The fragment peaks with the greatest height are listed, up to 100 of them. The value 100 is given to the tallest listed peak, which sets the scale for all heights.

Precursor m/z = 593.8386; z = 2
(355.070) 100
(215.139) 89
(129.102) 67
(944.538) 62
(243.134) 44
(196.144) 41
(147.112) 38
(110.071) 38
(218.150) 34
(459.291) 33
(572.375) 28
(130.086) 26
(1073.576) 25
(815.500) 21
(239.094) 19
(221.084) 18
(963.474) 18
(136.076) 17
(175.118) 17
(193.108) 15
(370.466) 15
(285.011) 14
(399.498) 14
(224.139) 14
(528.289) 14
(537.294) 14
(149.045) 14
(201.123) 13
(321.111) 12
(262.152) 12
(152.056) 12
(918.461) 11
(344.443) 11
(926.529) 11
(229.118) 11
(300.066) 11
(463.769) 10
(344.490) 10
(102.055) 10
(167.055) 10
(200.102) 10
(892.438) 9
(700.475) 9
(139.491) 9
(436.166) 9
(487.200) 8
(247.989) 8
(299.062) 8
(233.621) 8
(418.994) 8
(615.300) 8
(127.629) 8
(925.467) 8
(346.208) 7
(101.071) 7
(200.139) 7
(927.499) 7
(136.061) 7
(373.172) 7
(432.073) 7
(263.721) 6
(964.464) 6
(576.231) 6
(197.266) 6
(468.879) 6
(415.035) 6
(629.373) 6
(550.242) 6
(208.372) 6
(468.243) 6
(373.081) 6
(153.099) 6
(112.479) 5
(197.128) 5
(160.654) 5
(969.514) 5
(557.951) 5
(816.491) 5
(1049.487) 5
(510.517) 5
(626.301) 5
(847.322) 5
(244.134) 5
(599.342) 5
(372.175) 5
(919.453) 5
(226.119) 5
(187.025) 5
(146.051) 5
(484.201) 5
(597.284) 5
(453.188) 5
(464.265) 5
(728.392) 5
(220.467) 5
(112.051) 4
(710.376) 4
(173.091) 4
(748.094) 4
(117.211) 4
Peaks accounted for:
101.071	Q immonium
102.055	E immonium
129.102	y1-H2O
130.086	y1-NH3
147.112	y1
200.139	y2-H2O
201.123	y2-NH3
215.139	a2
218.150	y2
243.134	b2
346.208	y3
372.175	b3
373.172	int(EDK)
459.291	y4
463.769	y8-H2O(2+)
464.265	y8-NH3(2+)
487.200	b4
528.289	y9-H2O(2+)
537.294	y9(2+)
572.375	y5
597.284	b5-H2O
615.300	b5
700.475	y6
710.376	b6-H2O
728.392	b6
815.500	y7
926.529	y8-H2O
927.499	y8-NH3
944.538	y8
969.514	b8
1073.576	y9
Possible identities:
* IEEDKILQAK 0.99
PTMs: none
Calculated monoisotopic mass: 1185.6605 Da
Precursor error: +1.8 ppm
Cleavages seen: 9 of 9
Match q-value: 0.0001
Protein match: Phosphatidylserine decarboxylase proenzyme (psd, P0A8K3)
Protein positions: 99-108
Observed mass: 1185.663 Da

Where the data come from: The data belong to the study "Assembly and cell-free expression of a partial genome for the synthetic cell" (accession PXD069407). The sample: material: cell-free expression reaction (PURE system); time: 16 h at 37 °C; extract: tryptic digest. enzyme=trypsin. The experiment used Q Exactive as its mass spectrometer.